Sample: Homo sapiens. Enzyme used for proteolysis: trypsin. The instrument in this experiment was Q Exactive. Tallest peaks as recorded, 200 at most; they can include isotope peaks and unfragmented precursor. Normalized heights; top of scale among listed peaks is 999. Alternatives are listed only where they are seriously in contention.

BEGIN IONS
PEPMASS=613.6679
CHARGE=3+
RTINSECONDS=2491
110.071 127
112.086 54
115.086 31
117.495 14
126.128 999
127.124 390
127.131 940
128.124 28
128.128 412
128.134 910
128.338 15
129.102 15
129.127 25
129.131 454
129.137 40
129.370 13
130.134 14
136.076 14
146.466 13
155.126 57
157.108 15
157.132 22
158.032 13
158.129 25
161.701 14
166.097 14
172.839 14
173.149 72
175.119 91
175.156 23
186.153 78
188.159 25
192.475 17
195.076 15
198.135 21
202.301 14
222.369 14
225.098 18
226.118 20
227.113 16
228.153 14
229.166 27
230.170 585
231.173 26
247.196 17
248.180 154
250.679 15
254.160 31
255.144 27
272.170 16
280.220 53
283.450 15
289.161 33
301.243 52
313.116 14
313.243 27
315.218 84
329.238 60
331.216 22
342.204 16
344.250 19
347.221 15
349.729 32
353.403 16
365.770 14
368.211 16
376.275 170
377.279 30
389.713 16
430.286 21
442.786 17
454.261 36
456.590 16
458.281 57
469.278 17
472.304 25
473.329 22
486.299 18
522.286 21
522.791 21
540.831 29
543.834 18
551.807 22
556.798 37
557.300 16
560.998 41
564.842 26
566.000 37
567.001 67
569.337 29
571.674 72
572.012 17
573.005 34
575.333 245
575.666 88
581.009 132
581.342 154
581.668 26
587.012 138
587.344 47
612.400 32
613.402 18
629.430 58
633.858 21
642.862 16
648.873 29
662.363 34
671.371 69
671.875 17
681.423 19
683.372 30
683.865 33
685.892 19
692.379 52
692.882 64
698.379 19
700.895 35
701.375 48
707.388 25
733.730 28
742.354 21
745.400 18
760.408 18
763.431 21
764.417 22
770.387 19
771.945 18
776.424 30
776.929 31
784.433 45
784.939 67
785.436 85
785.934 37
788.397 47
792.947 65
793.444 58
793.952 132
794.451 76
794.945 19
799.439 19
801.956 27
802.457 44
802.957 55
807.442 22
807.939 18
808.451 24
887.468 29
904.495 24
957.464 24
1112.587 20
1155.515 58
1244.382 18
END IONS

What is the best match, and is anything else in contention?
(+229.16)-VEENSVRS(+79.97)PRK(+229.16)
ID confidence: secure, 99%

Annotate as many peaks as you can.
- 376.275: y(1)
- 629.430: y(3)
- 315.218: y(3)(2+)
- 329.238: b(1)
- 458.281: b(2)
- 788.397: b(5)
- 887.468: b(6)
- 522.286: b(7)(2+)
- 349.729: y(4)-98(2+)
- 389.713: y(4)-18(2+)
- 770.387: b(5)-18
- 1112.587: b(8)-98
- 556.798: b(8)-98(2+)
- 683.372: b(10)-98(2+)
- 301.243: a(1)
- 430.286: a(2)
- 760.408: a(5)
- 581.009: precursor-98(3+)
- 112.086: imm(R-17)
- 230.170: tag ion
- 126.128: reporter ion
- 127.124: reporter ion
- 127.131: reporter ion
- 128.124: reporter ion
- 128.128: reporter ion
- 128.134: reporter ion
- 129.127: reporter ion
- 129.131: reporter ion
- 129.137: reporter ion
- 130.134: reporter ion
- 231.173: tag ion+i
- 377.279: y(1)+i
- 522.791: b(7)(2+)+i
- 557.300: b(8)-98(2+)+i
- 581.342: precursor-98(3+)+i

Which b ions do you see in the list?
b1, b2, b5, b6 and b7.

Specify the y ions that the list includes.
y1 and y3.

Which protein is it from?
PHD finger protein 3 (PHF3, Q92576), residues 118 to 128.